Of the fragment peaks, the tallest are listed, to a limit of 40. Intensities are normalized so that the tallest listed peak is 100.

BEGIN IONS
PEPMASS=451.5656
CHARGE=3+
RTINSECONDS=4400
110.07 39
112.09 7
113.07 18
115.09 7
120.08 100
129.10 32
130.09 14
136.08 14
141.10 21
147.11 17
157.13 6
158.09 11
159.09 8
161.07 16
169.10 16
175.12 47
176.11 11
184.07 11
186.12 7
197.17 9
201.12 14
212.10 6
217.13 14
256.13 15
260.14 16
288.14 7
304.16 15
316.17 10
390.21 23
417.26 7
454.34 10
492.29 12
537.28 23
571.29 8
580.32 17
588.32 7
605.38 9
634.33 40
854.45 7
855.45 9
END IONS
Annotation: 120.08 imm F, 175.12 y1, 634.33 y6, 537.28 y5, 390.21 y4, 141.10 internal-PA-CO, 169.10 internal-PA, 256.13 b2-NH3, 158.09 y1-NH3, 316.17 internal-PAF, 571.29 b5-NH3, 588.32 b5, 186.12 b1, 112.09 imm R-NH3
Rank 1: (+57.02)-KSPAFMPFSAGR
Probability correct: 50%
Alternatives: K(+57.02)SPAFMPFSAGR [40%]
The site of the modification is ambiguous.

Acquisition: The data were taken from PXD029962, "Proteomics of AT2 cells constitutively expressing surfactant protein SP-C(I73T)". The sample was prepared from Mus musculus. For digestion, trypsin was used. Recorded with HCD fragmentation (instrument: Q Exactive HF).